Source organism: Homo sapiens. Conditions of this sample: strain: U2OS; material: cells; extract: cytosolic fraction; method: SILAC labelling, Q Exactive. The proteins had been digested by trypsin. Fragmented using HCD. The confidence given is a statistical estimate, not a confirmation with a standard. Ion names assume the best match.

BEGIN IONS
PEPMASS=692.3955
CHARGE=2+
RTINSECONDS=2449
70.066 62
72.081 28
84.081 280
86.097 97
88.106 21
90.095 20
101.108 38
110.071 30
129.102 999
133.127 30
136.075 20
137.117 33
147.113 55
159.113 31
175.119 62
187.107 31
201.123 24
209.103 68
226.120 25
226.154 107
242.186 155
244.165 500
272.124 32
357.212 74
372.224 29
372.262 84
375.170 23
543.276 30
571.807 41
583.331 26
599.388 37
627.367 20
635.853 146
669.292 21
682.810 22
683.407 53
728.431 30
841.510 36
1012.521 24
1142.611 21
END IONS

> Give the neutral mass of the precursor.
1382.776 Da = 2 × (m/z − 1.00728).

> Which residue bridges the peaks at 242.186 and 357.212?
Peak-to-peak difference 115.026; matches asparagine (N) with deamidation, residue mass 115.027.

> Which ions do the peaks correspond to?
147.113 -> y1 +K, 244.165 -> y2 +P, 372.262 -> y3 +K, 599.388 -> y5 +NI, 728.431 -> y6 +E, 841.510 -> y7 +L, 1142.611 -> y10 +N(+0.98)GE, 571.807 -> y10^2, 635.853 -> y11^2 +K, 242.186 -> b2 +LK, 357.212 -> b3 +N(+0.98), 543.276 -> b5 +GE, 1012.521 -> b9, 129.102 -> y1-18, 226.154 -> y2-18, 70.066 -> Imm-P, 84.081 -> Imm-K-17, 86.097 -> Imm-L/I, 101.108 -> Imm-K

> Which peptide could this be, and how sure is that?
1. LKN(+0.98)GELENIKPK | 99%

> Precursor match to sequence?
The error is -0.3 ppm relative to the theoretical m/z of 692.3957.

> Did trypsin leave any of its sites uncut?
The chain stayed uncut after K2, which makes 1.

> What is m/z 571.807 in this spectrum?
The peak at m/z 571.807 is y10^2: the last 10 residues (NGELENIKPK), charge 2+.